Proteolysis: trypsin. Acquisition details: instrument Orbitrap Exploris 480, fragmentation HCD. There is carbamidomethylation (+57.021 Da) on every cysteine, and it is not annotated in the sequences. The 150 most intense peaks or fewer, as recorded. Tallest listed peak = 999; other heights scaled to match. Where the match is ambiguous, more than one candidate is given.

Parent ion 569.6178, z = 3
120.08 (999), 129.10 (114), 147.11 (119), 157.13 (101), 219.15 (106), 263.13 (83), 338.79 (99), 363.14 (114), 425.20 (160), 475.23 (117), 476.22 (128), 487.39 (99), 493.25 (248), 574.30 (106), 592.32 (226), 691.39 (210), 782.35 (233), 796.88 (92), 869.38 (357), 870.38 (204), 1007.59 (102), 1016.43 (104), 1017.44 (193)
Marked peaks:
* 147.11 = y1 +K
* 425.20 = y3 +YD
* 782.35 = y6 +DEI
* 869.38 = y7 +S
* 493.25 = b4
* 592.32 = b5 +V
* 691.39 = b6 +V
* 129.10 = y1-H2O
* 363.14 = b3-NH3
* 475.23 = b4-H2O
* 476.22 = b4-NH3
* 574.30 = b5-H2O
* 120.08 = immonium F
Candidate: QHNLVVFSDEIYDK (99%)
Mods: none | Molecular formula: C77H115N19O25 | Precursor mass error: +0.2 ppm | Intensity explained: 73% | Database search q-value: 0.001